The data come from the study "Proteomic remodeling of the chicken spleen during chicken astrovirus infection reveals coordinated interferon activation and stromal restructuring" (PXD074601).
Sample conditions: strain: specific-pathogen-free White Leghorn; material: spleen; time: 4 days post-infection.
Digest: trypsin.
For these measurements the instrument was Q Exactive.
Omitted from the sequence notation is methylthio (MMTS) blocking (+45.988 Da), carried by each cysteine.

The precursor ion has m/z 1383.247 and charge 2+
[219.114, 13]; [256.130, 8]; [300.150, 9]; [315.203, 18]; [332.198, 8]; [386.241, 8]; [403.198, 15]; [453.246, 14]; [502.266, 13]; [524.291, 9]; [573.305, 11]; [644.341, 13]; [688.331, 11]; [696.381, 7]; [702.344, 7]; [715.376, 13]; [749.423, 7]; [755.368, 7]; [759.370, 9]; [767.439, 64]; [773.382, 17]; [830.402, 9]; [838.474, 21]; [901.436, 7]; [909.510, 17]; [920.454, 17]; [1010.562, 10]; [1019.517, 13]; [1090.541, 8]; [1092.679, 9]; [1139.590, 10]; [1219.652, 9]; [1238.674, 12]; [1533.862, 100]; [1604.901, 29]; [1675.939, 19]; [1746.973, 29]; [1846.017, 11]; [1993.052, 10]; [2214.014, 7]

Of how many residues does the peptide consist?
30 residues in total.

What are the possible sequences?
1) AFLADPSAFVAAAPVVVETAAPAAAAAPAK	99%

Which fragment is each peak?
219.114 -> b2 | 256.130 -> PSA internal | 315.203 -> y3 | 332.198 -> b3 | 386.241 -> y4 | 403.198 -> PSAF internal | 453.246 -> PAAAAA internal | 502.266 -> PSAFV internal | 573.305 -> PSAFVA internal | 702.344 -> b7 | 755.368 -> b8-H2O | 767.439 -> y9 | 773.382 -> b8 | 838.474 -> y10 | 909.510 -> y11 | 920.454 -> b9 | 1010.562 -> y12 | 1019.517 -> b10 | 1238.674 -> y14 | 1533.862 -> y17 | 1604.901 -> y18 | 1675.939 -> y19 | 1746.973 -> y20

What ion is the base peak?
Assignment for m/z 1533.862: y17, i.e. the last 17 residues (PVVVETAAPAAAAAPAK), charge 1+.

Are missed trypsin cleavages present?
No, none.